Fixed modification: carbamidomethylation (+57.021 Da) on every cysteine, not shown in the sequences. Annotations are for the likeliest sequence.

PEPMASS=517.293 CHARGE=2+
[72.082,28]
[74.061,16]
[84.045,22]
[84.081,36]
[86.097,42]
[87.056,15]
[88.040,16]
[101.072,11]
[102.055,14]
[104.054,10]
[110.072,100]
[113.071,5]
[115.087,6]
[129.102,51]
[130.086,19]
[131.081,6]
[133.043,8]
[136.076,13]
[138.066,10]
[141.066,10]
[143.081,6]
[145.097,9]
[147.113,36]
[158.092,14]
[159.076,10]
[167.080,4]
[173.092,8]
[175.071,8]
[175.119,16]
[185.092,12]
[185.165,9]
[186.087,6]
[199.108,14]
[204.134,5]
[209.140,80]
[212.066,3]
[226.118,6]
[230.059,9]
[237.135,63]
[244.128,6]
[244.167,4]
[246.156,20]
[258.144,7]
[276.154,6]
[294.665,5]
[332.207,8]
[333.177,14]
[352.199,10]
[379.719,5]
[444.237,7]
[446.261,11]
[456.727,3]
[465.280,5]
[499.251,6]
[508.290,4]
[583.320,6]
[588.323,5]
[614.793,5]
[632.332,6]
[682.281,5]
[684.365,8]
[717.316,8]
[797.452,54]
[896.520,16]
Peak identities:
imm H 110.072
a2 209.140
b2 237.135
y7 797.452
y1-H2O 129.102
imm L/I 86.097
imm K-NH3 84.081
y1 147.113
imm V 72.082
imm E-H2O 84.045
y1-NH3 130.086
imm T 74.061
y8 896.520
y3 333.177
imm E 102.055
y4 446.261
LTH internal 352.199
y6 684.365
b3-H2O 332.207
b8 2+ 444.237
y2-H2O 258.144
y5 583.320
y2 276.154
b5 588.323
b5 2+ 294.665
LTHI internal 465.280
b7 2+ 379.719
p-H2O 2+ 508.290
Assignment: HVLTHIGEK
Certainty: 0.99
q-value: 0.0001
Observed mass: 1032.571 Da

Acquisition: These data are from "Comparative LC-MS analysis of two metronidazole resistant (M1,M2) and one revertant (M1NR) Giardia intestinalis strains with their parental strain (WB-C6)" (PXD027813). Species sampled: Giardia lamblia ATCC 50803. The peptides come from proteins digested with trypsin. Acquisition: HCD on Q Exactive Plus.